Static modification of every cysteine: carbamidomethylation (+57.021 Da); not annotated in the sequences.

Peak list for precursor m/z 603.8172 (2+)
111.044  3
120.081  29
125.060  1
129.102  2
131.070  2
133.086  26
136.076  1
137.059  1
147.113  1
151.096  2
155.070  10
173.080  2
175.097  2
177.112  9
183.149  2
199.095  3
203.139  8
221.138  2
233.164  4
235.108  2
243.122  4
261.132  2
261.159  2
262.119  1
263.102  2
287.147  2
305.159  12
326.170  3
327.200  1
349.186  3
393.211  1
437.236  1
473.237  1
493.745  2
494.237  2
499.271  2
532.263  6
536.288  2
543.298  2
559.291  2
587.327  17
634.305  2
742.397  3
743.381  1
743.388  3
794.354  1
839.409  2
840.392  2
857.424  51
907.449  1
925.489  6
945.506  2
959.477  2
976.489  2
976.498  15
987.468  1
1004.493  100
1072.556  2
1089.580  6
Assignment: GGFNRPLDFIA - confident, 99%
Elemental formula: C56H83N15O15; Monoisotopic mass: 1205.6193 Da; Matched intensity: 63%; Backbone bonds with an ion: 6 of 10; From protein: U4/U6.U5 small nuclear ribonucleoprotein 27 kDa protein (SNRNP27, Q8WVK2); Organism: Homo sapiens; Precursor neutral mass: 1205.620 Da
Peak annotations: 120.081 F immonium; 203.139 y2; 233.164 internal FI-CO; 235.108 internal DF-CO; 261.159 internal FI; 262.119 b3; 263.102 internal DF; 326.170 internal PLD; 473.237 internal PLDF; 493.745 b9-H2O^2+; 494.237 b9-NH3^2+; 532.263 b5; 559.291 b10^2+; 742.397 b7; 839.409 b8-H2O; 840.392 b8-NH3; 857.424 b8; 945.506 y8; 976.498 a9; 987.468 b9-NH3; 1004.493 b9

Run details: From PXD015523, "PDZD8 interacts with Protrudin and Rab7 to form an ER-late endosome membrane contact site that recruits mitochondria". Sampled organism(s): Homo sapiens. Conditions of this sample: strain: HCT116; material: cells; treatment: DSP crosslinking; extract: immunoprecipitation, on-bead tryptic digest. enzyme=trypsin. Instrument: Q Exactive Plus. Charge deconvolution was applied to those fragments whose charge was readable.